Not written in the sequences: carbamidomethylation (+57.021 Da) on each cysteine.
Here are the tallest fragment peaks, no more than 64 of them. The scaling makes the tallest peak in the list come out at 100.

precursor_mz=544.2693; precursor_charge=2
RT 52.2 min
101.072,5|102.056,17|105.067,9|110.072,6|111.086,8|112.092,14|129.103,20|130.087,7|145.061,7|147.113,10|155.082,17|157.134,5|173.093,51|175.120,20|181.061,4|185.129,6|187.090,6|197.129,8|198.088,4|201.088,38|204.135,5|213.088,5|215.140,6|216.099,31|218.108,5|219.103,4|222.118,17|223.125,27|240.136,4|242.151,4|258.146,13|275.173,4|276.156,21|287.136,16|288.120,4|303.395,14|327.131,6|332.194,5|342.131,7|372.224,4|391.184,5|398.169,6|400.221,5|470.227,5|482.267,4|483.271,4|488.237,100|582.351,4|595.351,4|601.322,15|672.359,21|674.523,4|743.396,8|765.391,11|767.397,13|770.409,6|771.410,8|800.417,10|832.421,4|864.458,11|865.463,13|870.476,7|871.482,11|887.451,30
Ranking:
1. AESGAAIPDEK: confident, 99%
Mods: none; Chemical formula: C45H74N12O19; Error: +4.3 ppm; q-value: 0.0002; Organism: Drosophila melanogaster; Observed mass: 1086.524 Da; Residues the ladder does not order: A1-E2
Assigned peaks: E immonium 102.056, y1-H2O 129.103, y1-NH3 130.087, SG internal 145.061, y1 147.113, AI-CO internal 157.134, a2 173.093, AI internal 185.129, SGA-H2O internal 198.088, b2 201.088, PD internal 213.088, SGA internal 216.099, y2-H2O 258.146, y2 276.156, SGAA internal 287.136, b3 288.120, b4-H2O 327.131, PDE internal 342.131, y3 391.184, b5-H2O 398.169, y4-H2O 470.227, y4 488.237, y5 601.322, y6 672.359, y7 743.396, y8 800.417, y9 887.451

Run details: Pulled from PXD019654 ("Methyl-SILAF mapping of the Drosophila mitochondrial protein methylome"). The sample was obtained from Drosophila melanogaster. Digestion of the proteins employed trypsin. Tandem mass spectra were obtained by HCD.